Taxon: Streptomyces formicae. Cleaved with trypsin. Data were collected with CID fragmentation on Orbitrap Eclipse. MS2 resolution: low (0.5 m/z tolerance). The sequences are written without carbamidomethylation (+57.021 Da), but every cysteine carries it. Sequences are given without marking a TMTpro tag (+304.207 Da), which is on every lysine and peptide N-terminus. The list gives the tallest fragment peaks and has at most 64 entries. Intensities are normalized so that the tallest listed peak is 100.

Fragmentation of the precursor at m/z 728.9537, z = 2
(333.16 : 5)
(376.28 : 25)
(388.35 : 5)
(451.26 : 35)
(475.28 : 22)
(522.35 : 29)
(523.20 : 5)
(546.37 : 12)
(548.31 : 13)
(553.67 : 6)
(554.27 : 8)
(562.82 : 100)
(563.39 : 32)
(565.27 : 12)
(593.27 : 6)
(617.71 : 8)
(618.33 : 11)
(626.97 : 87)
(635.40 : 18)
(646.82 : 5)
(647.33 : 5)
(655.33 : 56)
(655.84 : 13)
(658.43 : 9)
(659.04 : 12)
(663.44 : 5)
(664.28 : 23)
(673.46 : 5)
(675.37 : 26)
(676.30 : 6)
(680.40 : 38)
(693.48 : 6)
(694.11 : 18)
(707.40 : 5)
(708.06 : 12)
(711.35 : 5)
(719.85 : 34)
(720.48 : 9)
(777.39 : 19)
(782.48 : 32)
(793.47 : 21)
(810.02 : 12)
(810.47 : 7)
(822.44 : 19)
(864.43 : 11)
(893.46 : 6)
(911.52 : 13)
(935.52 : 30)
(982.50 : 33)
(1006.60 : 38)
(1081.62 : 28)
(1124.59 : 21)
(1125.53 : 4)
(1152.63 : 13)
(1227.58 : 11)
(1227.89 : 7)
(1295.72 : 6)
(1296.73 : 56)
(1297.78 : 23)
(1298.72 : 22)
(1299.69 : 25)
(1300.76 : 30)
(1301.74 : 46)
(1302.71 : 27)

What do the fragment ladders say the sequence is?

The precursor sits at m/z 728.9537 with charge 2+, so the neutral mass is 1455.893 Da.

Series: y; read from: C-terminus; start: water plus a proton (19.018):
y1 451.26: +432.24 = K(+304.21)
y2 522.35: +71.09 = A
y3 635.40: +113.05 = L/I
y4 782.48: +147.08 = F
y5 911.52: +129.04 = E
y6 982.50: +70.98 = A
y7 1081.62: +99.12 = V
From: last y ion; to: whole peptide (MH+); difference: 375.28 = A with the terminal +304.21

b ladder from the N-terminus, baseline proton = 1.007:
b1 376.28: +375.27 = A with the terminal +304.21
b2 475.28: +99.00 = V
b3 546.37: +71.09 = A
b4 675.37: +129.00 = E
b5 822.44: +147.07 = F
b6 935.52: +113.08 = L/I
b7 1006.60: +71.08 = A
Last b ion to whole peptide (MH+, less water): 432.29 = K(+304.21)

Result: AVAEFLAK, 1455.895 Da (calculated). Caveat: nothing in these steps tells L from I.

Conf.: confident
Peaks accounted for:
- y1, 451.26
- y2, 522.35
- y3, 635.40
- y4, 782.48
- y5, 911.52
- y6, 982.50
- y7, 1081.62
- b1, 376.28
- b2, 475.28
- b3, 546.37
- b4, 675.37
- b5, 822.44
- b6, 935.52
- b7, 1006.60
- y3-NH3, 618.33
- y5-H2O, 893.46
- a4, 647.33
- prec-H2O 2+, 719.85
- y2 M+1, 523.20
- b4 M+1, 676.30